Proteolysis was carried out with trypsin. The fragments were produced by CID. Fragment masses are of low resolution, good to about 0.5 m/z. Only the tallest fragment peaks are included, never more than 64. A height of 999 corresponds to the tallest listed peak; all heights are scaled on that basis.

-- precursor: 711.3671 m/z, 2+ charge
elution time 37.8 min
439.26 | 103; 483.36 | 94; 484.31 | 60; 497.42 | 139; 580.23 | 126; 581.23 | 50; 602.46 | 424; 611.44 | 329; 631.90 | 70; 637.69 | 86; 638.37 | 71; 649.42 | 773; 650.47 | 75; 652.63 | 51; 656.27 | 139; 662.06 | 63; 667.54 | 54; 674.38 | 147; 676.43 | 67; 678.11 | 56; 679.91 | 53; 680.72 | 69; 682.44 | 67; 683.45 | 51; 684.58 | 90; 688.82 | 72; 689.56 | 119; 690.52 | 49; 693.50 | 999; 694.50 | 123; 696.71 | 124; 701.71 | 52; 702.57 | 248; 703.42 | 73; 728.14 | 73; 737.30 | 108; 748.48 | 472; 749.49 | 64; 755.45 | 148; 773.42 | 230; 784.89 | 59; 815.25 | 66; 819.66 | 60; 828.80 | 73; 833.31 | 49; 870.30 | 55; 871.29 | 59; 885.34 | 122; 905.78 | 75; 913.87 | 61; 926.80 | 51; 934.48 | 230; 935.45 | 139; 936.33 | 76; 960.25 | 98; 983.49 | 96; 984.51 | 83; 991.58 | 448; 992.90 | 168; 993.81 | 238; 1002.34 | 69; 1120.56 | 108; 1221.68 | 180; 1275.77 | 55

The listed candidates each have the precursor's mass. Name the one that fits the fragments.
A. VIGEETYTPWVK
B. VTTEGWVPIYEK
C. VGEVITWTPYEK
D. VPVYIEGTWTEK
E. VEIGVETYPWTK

Result: B, VTTEGWVPIYEK. Number of matched b and y ions: 2 for A, 14 for B, 5 for C, 3 for D and 4 for E.

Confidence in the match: 99%
Peak labels:
- 439.26: y3
- 649.42: y5
- 748.48: y6
- 934.48: y7
- 991.58: y8
- 1120.56: y9
- 1221.68: y10
- 611.44: y10^2
- 662.06: y11^2
- 674.38: b6
- 773.42: b7
- 983.49: b9
- 1275.77: b11
- 602.46: y10-18^2
- 656.27: b6-18
- 755.45: b7-18
- 702.57: prec-18^2
- 650.47: y5 M+1
- 749.49: y6 M+1
- 935.45: y7 M+1